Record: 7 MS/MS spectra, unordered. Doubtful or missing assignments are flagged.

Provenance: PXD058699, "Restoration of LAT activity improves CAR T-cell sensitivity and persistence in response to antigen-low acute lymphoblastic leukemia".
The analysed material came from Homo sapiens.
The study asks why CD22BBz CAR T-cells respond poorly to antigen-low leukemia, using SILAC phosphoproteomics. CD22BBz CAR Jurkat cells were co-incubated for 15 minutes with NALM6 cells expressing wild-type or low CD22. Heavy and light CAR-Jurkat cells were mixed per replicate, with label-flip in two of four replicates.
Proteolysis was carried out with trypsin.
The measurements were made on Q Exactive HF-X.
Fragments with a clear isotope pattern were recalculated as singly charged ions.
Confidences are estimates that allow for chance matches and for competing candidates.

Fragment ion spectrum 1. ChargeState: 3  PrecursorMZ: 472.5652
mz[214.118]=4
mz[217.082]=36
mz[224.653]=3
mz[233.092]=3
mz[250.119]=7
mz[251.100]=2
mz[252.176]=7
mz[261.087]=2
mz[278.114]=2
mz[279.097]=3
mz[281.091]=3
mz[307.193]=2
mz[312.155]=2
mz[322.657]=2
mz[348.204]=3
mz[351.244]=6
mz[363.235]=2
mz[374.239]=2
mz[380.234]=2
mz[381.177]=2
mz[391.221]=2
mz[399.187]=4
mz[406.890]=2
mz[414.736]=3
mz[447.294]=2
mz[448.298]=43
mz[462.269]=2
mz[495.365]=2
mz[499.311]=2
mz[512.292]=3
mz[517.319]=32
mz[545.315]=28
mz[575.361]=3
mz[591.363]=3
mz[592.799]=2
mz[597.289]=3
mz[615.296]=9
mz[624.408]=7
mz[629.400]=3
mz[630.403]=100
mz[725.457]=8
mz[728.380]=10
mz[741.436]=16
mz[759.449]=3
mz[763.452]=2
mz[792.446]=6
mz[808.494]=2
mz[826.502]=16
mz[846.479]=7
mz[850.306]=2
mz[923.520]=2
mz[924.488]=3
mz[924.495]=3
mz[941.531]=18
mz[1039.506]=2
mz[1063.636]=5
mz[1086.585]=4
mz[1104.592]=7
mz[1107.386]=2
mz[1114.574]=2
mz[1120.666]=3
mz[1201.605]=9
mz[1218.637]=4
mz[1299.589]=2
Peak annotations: 214.118 [b2]; 363.235 [y6-H3PO4^2+]; 495.365 [y4-H3PO4]; 592.799 [y9-H2O^2+]; 624.408 [y5-H3PO4]; 725.457 [y6-H3PO4]; 826.502 [y7-H3PO4]; 924.488 [y7]; 941.531 [y8-H3PO4]; 1039.506 [y8]; 1104.592 [y9-H3PO4]; 1218.637 [y10-H3PO4]; 1299.589 [y10-NH3]
Rank 1: VNYDTTES[Phospho]K[Label:2H(4)]LR[Label:13C(6)], 90%; VNYDTT[Phospho]ESK[Label:2H(4)]LR[Label:13C(6)], 10%
The doubt is over which residue is modified.

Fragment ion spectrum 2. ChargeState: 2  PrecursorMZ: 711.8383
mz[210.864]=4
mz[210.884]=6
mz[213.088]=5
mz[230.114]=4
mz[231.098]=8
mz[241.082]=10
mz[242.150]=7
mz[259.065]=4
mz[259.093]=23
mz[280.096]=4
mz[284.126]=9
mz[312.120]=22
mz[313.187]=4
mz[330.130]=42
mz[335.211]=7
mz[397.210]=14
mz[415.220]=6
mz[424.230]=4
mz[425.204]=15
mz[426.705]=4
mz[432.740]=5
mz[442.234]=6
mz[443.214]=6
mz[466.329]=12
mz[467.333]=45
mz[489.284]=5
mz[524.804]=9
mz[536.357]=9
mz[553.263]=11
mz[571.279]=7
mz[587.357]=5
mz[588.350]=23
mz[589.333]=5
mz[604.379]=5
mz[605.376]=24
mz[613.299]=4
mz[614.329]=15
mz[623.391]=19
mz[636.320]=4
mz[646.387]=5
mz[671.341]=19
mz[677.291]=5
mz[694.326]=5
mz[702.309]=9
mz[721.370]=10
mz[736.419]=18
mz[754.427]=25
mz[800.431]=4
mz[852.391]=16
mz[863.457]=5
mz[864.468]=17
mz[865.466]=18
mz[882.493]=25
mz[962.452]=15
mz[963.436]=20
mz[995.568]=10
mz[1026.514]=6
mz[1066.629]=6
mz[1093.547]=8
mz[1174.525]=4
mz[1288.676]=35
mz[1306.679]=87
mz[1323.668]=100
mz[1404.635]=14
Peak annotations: 231.098 [a2]; 241.082 [b2-H2O]; 242.150 [internal LQ]; 259.093 [b2]; 312.120 [b3-H2O]; 313.187 [internal ALQ]; 330.130 [b3]; 415.220 [a4]; 425.204 [b4-H2O]; 426.705 [y7^2+]; 442.234 [internal EALQ]; 443.214 [b4]; 467.333 [y4]; 536.357 [y5-H3PO4]; 553.263 [b5-H2O]; 623.391 [y6-H3PO4]; 702.309 [b6]; 721.370 [y6]; 754.427 [y7-H3PO4]; 882.493 [y8-H3PO4]; 962.452 [y8-H2O]; 963.436 [y8-NH3]; 995.568 [y9-H3PO4]; 1093.547 [y9]
Rank 1: EEALQMSS[Phospho]PGR[Label:13C(6)]K[Label:2H(4)], 95%

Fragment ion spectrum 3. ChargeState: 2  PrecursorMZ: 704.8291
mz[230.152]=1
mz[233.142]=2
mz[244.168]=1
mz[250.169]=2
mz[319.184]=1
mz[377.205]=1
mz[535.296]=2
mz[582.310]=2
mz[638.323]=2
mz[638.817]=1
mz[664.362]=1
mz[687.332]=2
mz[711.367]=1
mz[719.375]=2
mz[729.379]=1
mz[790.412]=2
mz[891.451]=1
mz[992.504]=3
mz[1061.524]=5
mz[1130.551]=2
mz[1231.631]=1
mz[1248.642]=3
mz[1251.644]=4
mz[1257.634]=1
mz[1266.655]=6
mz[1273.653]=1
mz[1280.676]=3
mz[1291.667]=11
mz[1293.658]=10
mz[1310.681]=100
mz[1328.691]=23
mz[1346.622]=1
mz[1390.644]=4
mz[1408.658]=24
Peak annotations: 233.142 [b2-NH3]; 250.169 [b2]; 319.184 [b3-H3PO4]; 582.310 [y4]; 719.375 [y5]; 729.379 [b7-H3PO4]; 790.412 [y6]; 891.451 [y7]; 992.504 [y8]; 1061.524 [y9-H3PO4]; 1130.551 [b10-H3PO4]; 1408.658 [prec]
Rank 1: SR[Label:13C(6)]S[Phospho]TTAHSWQR[Label:13C(6)], 80%; S[Phospho]R[Label:13C(6)]STTAHSWQR[Label:13C(6)], 10%; anything else, 10%
The doubt is over which residue is modified.

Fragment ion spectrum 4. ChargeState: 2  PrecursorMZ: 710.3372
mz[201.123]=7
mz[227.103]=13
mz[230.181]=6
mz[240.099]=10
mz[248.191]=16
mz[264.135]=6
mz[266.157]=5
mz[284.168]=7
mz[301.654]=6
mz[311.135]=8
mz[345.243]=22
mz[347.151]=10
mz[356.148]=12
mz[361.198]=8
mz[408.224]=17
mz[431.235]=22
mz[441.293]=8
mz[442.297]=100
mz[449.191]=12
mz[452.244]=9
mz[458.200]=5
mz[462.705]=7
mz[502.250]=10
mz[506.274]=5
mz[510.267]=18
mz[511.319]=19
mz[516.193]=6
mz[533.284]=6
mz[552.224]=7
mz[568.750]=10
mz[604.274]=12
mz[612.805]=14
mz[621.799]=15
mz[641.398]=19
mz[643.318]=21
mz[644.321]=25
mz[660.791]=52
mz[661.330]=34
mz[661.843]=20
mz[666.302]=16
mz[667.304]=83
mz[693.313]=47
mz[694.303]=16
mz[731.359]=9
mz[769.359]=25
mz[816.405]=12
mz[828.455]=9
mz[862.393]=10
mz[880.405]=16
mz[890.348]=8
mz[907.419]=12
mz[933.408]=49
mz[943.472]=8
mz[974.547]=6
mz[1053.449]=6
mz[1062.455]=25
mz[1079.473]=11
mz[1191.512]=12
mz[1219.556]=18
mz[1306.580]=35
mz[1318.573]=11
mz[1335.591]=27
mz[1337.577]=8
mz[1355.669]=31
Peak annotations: 201.123 [b2]; 230.181 [y2-H2O]; 248.191 [y2]; 345.243 [y3]; 442.297 [y4]; 511.319 [y5-H3PO4]; 828.455 [y7]; 880.405 [b8-H3PO4]; 943.472 [y8]; 974.547 [y9-H3PO4]; 1219.556 [y10]; 1306.580 [y11]
Rank 1: LSM[Oxidation]EDSK[Label:2H(4)]S[Phospho]PPPK[Label:2H(4)], 90%; LSM[Oxidation]EDS[Phospho]K[Label:2H(4)]SPPPK[Label:2H(4)], 5%
The doubt is over which residue is modified.

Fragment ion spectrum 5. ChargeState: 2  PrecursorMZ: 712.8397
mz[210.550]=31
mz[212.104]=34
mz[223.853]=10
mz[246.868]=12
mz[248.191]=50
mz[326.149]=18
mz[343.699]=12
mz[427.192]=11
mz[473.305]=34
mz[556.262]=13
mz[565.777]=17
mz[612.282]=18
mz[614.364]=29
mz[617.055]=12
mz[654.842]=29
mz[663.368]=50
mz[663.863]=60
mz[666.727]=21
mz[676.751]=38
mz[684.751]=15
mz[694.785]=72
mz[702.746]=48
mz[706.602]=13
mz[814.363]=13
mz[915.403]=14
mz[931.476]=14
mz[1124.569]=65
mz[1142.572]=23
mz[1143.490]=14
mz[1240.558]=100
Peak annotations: 248.191 [y2]; 326.149 [internal PNN]; 427.192 [internal PNNT]; 473.305 [y4]; 612.282 [y11-NH3^2+]; 663.863 [prec-H3PO4^2+]; 814.363 [y7]; 915.403 [y8]; 931.476 [y9-H3PO4]; 1142.572 [y11-H3PO4]; 1143.490 [y10]; 1240.558 [y11]
Rank 1: ALPNNTSSS[Phospho]PQPK[Label:2H(4)], 60%; ALPNNTS[Phospho]SSPQPK[Label:2H(4)], 20%; ALPNNTSS[Phospho]SPQPK[Label:2H(4)], 15%
The doubt is over which residue is modified.

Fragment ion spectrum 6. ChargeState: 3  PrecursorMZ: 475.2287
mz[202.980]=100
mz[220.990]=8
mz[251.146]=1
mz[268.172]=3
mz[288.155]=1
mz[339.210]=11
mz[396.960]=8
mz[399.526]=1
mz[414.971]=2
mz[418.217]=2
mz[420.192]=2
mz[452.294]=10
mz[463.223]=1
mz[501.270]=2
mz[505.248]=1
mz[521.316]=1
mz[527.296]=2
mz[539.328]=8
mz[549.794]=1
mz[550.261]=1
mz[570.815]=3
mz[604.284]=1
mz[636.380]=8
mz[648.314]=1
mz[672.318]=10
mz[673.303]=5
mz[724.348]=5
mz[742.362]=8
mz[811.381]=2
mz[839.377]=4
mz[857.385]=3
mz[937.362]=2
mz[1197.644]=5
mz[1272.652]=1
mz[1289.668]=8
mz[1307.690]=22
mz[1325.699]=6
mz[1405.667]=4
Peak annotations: 251.146 [y2-NH3]; 268.172 [y2]; 339.210 [y3]; 452.294 [y4]; 521.316 [y5-H2O]; 527.296 [y10-H3PO4^2+]; 539.328 [y5]; 570.815 [y11-H3PO4^2+]; 604.284 [b6-NH3]; 636.380 [y6]; 648.314 [y12^2+]; 1197.644 [y12-H3PO4]
Rank 1: QGSGR[Label:13C(6)]ES[Phospho]PSLASR[Label:13C(6)], 99%

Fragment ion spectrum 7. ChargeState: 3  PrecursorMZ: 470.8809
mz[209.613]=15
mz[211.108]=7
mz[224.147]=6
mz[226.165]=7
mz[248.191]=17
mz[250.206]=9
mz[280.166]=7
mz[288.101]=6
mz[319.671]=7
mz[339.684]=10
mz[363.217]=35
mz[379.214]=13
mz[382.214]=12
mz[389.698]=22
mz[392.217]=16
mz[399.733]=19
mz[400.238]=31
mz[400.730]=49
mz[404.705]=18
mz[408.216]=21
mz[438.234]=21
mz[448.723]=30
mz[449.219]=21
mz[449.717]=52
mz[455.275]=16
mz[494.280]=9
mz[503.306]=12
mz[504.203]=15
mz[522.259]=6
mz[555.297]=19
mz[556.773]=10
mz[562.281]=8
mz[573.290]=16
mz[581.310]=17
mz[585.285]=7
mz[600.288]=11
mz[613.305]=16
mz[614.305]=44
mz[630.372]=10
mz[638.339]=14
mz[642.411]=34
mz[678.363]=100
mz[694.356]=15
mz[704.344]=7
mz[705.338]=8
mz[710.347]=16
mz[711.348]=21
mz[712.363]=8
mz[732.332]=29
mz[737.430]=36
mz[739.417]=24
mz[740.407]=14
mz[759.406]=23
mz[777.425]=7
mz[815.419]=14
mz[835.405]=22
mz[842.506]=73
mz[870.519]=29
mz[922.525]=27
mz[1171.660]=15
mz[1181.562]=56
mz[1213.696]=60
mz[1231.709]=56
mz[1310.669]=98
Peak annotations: 339.684 [y7^2+]; 408.216 [y8^2+]; 494.280 [y5]; 522.259 [y10^2+]; 556.773 [y11-H3PO4^2+]; 581.310 [y6]; 600.288 [y12-H3PO4^2+]; 678.363 [y7]; 815.419 [y8]
Rank 1: ISS[Phospho]PMHPSAGGQR[Label:13C(6)], 95%; IS[Phospho]SPMHPSAGGQR[Label:13C(6)], 5%
The doubt is over which residue is modified.